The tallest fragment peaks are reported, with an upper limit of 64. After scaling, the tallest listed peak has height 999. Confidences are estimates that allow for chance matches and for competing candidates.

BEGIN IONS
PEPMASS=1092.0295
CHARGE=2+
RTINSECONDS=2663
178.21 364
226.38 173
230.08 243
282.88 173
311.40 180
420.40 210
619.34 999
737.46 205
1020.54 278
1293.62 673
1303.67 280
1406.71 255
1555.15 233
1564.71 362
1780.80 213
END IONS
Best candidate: DGGVEATFISADGTKDPEFVK - 90%
PTMs: none
Molecular formula: C96H147N23O35
Monoisotopic mass: 2182.0430 Da
Backbone bonds with an ion: 5 of 20
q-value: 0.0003
Order taken from the database: D1-G3, V4-F8, S10-D12, G13-D16, P17-K21
Matched peaks: b3 at 230.08, y5 at 619.34, y9 at 1020.54, y12 at 1293.62, y13 at 1406.71, b16 at 1564.71

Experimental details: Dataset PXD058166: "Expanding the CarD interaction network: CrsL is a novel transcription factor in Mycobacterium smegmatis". Species of origin: Mycolicibacterium smegmatis. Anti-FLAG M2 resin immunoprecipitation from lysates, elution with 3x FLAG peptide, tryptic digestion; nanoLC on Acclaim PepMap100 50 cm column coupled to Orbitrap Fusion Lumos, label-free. Sample conditions: material: cells; genotype: wild type (untagged); time: stationary phase (24 h); medium: Middlebrook 7H9 with 0.2% glycerol and 0.05% Tween 80; extract: anti-FLAG immunoprecipitation eluate. The protease used was trypsin. Instrument: Orbitrap Fusion Lumos, HCD.